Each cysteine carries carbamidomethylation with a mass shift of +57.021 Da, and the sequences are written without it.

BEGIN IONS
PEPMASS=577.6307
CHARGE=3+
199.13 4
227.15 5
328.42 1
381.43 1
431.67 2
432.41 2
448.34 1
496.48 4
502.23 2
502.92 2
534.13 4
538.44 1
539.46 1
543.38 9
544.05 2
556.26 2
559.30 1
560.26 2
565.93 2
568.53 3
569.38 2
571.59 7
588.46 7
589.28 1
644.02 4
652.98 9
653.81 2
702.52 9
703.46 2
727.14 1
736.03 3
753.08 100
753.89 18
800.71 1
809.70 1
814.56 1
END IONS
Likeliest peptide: LITVEPTDSDDEKLR
Confidence: probable
Formula: C73H123N19O29
Error: -1.8 ppm
Backbone bonds with an ion: 5 of 14
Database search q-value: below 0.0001
Neutral mass: 1729.870 Da
Assignments: 199.13 = a2; 227.15 = b2; 431.67 = y7++; 556.26 = b5; 571.59 = prec-H2O+++; 588.46 = y10++; 652.98 = y11++; 702.52 = y12++; 753.08 = y13++

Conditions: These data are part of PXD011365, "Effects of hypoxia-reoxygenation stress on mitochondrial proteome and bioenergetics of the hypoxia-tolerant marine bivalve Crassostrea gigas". Source species: Magallana gigas. The sample: material: gill mitochondria; extract: phosphoprotein-enriched mitochondrial proteins. The enzyme used for digestion was trypsin. Fragments were measured at unit resolution, so match them within 0.5 m/z.